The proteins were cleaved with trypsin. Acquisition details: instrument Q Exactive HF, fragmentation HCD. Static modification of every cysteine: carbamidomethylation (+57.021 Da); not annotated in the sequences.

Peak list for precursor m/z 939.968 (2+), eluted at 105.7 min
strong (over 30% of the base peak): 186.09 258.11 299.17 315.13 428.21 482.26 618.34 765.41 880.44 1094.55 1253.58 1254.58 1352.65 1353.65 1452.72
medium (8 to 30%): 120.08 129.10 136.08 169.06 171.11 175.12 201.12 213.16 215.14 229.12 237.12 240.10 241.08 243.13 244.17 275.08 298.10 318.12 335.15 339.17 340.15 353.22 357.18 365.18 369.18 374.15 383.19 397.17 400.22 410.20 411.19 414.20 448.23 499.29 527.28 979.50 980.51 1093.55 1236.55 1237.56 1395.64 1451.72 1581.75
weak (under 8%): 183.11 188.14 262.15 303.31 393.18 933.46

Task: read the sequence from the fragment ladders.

A neutral mass of 1877.921 Da follows from the precursor at m/z 939.968 with charge 2+.

y-ion ladder, read starting at the C-terminus, from H2O plus a proton (19.018):
y1 175.12: +156.10 = R
y2 335.15: +160.03 = C(+57.02)
y3 448.23: +113.08 = L/I
y5 618.34: +170.11 = a gap that fits A + V, or G + L/I (order open)
y6 765.41: +147.07 = F
y7 880.44: +115.03 = D
y8 979.50: +99.06 = V
y9 1093.55: +114.05 = N
y10 1253.58: +160.03 = C(+57.02)
y11 1352.65: +99.07 = V
y12 1451.72: +99.07 = V
MH+ exceeds the last y ion by 427.21, corresponding to residues left unassigned

Here is the b series, read from the N-terminus and starting from a proton (1.007):
b2 171.11: +170.10 = a gap that fits A + V, or G + L/I (order open)
b3 299.17: +128.06 = Q
b4 428.21: +129.04 = E
b5 527.28: +99.07 = V

Partial sequence: [gap 170.10]QEVVCNVDF[gap 170.11]LCR. L = Leu or Ile.

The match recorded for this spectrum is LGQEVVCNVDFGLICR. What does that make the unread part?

- LG: calculated 170.106, observed 170.10
- GL: calculated 170.106, observed 170.11
Total: 1877.913 Da calculated, 1877.921 Da from the precursor.

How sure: very high, 99%
What each peak is: 175.12 y1; 335.15 y2; 448.23 y3; 618.34 y5; 765.41 y6; 880.44 y7; 979.50 y8; 1093.55 y9; 1253.58 y10; 1352.65 y11; 1451.72 y12; 171.11 b2; 299.17 b3; 428.21 b4; 527.28 b5; 318.12 y2-NH3; 1236.55 y10-NH3; 410.20 b4-H2O; 411.19 b4-NH3; 400.22 a4; 499.29 a5; 186.09 internal-GQ; 201.12 internal-EV-CO; 229.12 internal-EV; 240.10 internal-QE-H2O; 258.11 internal-QE; 275.08 internal-CN; 315.13 internal-GQE; 339.17 internal-QEV-H2O; 357.18 internal-QEV; 374.15 internal-VCN; 414.20 internal-GQEV; 120.08 Imm-F; 980.51 y8 13C; 1094.55 y9 13C; 1237.56 y10-NH3 13C